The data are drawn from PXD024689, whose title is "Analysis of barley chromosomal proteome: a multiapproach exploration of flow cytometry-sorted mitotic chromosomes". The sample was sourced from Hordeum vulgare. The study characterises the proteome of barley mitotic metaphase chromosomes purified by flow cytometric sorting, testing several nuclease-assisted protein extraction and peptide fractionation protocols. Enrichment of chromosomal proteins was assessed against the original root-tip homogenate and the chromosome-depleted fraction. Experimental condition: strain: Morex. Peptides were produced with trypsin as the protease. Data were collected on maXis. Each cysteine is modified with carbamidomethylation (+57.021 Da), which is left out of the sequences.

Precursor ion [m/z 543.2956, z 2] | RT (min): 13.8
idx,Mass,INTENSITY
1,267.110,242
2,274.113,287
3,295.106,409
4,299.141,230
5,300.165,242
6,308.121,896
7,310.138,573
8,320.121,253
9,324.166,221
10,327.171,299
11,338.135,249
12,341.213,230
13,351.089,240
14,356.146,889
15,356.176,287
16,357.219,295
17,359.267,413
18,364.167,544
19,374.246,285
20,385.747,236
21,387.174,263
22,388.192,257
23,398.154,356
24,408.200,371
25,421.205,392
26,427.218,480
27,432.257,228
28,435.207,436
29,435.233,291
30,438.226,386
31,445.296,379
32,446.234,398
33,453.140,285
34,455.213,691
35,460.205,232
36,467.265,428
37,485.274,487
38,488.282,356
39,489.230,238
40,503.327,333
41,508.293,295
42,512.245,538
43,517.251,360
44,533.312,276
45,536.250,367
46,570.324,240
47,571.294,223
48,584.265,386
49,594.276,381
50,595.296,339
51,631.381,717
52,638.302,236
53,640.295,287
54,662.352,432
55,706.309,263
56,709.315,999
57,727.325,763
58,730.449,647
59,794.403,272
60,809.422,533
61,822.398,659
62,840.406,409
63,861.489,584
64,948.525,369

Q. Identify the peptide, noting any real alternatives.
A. HSMVGAGSLVK - almost certain, 99%

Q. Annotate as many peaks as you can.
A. [(709.315, "b8-H2O+"), (356.146, "b3+"), (727.325, "b8+"), (631.381, "y7+"), (455.213, "b4+"), (822.398, "b9-H2O+"), (730.449, "y8+"), (861.489, "y9+"), (364.167, "b8++"), (427.218, "a4+"), (359.267, "y3+"), (840.406, "b9+"), (948.525, "y10+"), (503.327, "y5+"), (357.219, "y8-NH3++"), (640.295, "b7+"), (338.135, "b3-H2O+")]

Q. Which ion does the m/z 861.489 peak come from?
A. At m/z 861.489: y9+, corresponding to the last 9 residues (MVGAGSLVK), charge 1+.

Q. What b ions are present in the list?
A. b3, b4, b7, b8 and b9.

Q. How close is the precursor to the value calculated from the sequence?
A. Error in ppm: +6.2 (calculated m/z 543.2922).